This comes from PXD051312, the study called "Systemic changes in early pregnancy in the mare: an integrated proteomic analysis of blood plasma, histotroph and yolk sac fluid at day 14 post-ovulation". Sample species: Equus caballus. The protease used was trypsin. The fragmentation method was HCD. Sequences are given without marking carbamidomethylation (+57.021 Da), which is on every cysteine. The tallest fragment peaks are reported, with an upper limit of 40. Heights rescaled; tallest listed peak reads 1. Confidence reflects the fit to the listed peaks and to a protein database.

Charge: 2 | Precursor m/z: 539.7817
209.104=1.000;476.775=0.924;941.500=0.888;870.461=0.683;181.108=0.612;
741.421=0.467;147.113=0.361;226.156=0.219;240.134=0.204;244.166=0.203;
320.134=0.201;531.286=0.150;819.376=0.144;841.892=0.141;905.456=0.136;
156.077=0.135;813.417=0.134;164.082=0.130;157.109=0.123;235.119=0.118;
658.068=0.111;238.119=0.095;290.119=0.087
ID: HAEHRGMLK (confidence 99%)
Precursor error: -1.2 ppm | Intensity explained: 60% | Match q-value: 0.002 | Protein match: Ezrin (EZR, F7BPT4) | Location: 254-262 | Species: Equus caballus | Observed mass: 1077.549 Da | Cleavage: one end was not made by the enzyme | Order not shown by the fragments: H4-M7
Assigned peaks:
y1: 147.113
a2: 181.108
b2: 209.104
b3-H2O: 320.134
y6: 741.421
b7: 819.376
y7: 870.461
y8: 941.500